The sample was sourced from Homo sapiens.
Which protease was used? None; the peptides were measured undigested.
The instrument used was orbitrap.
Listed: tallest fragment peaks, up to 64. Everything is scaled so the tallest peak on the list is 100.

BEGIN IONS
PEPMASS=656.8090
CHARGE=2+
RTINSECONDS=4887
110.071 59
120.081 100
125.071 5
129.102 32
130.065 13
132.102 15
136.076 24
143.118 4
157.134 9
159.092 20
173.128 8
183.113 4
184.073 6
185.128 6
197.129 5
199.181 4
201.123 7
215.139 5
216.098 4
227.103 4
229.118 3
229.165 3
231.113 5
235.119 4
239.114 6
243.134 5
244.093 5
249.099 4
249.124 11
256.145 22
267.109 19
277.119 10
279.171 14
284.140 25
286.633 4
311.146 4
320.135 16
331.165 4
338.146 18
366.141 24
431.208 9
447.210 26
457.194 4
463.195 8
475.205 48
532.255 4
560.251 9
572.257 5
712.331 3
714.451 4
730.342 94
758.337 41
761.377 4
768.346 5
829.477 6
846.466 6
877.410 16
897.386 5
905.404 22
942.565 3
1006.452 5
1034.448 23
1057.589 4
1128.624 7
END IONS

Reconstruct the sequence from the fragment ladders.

In neutral form, the 2+ precursor at m/z 656.8090 has a mass of 1311.603 Da.

b ladder as read from the N-terminus, with a proton (1.007) as the base:
b2 267.109: +266.102 = possibly E + H
b3 338.146: +71.037 = A
b4 475.205: +137.059 = H
b5 572.257: +97.052 = P
b6 758.337: +186.080 = W
b7 905.404: +147.067 = F
b8 1034.448: +129.044 = E
From the end of the b ladder to the whole peptide (MH+, less water): 260.15 = possibly F + L/I

Together the steps give [266.102]AHPWFE[260.15], with each open stretch written as its mass.

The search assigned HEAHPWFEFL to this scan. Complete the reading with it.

266.102 = HE (calculated 266.102)
260.15 = FL (calculated 260.152)
Total: 1311.604 Da calculated, 1311.603 Da from the precursor.

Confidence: 99%
Peak assignments:
110.071  H immonium
120.081  F immonium
132.102  y1
159.092  W immonium
235.119  int. HP
239.114  a2
249.099  b2-H2O
249.124  int. FE-CO
256.145  int. PW-CO
267.109  b2
277.119  int. FE
279.171  y2
284.140  int. PW
286.633  b5^2
320.135  b3-H2O
338.146  b3
431.208  int. PWF
447.210  a4
457.194  b4-H2O
463.195  int. WFE
475.205  b4
560.251  int. PWFE
572.257  b5
730.342  a6
758.337  b6
877.410  a7
905.404  b7
1006.452  a8
1034.448  b8